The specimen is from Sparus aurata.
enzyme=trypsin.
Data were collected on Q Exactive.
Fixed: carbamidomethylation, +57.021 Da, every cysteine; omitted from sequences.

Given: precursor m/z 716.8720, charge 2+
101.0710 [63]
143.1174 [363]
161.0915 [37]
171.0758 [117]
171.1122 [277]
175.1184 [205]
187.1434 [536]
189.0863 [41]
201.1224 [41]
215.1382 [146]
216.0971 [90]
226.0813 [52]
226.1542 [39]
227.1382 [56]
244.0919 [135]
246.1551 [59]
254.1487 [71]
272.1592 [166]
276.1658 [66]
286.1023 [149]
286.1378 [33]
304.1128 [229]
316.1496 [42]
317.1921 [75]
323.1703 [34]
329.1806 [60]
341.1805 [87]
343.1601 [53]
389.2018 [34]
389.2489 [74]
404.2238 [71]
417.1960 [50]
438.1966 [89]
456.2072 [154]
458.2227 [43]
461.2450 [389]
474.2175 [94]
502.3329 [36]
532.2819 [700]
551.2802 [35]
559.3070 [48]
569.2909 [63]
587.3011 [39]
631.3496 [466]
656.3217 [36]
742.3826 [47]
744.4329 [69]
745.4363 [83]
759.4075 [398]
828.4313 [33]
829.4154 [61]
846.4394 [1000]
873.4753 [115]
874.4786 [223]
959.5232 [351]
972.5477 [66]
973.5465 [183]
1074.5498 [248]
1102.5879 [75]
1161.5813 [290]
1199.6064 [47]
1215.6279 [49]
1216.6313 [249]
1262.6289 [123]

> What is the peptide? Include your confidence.
GLTSDLSQVAGSAAR
Match probability: 99%

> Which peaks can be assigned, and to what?
y1 +R 175.12, y2 +A 246.16, y3 +A 317.19, y4 +S 404.22, y5 +G 461.25, y6 +A 532.28, y7 +V 631.35, y8 +Q 759.41, y9 +S 846.44, y10 +L 959.52, y11 +D 1074.55, y12 +S 1161.58, y13 +T 1262.63, b2 +GL 171.11, b3 +T 272.16, b5 +SD 474.22, b6 +L 587.30, y8-17 742.38, y9-18 828.43, y9-17 829.42, b3-18 254.15, b4-18 341.18, b5-18 456.21, b6-18 569.29, b7-18 656.32, a2 143.12, a6 559.31, int. TS-28 161.09, int. TS-18 171.08, int. LT-28 187.14, int. TS 189.09, int. LS 201.12, int. LT 215.14, int. SQ 216.10, int. TSD-18 286.10, int. TSD 304.11, int. SDL 316.15, int. LSQ 329.18, int. LTSD 417.20, Imm-Q 101.07

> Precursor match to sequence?
Against the calculated m/z of 716.8732, the error is -1.6 ppm.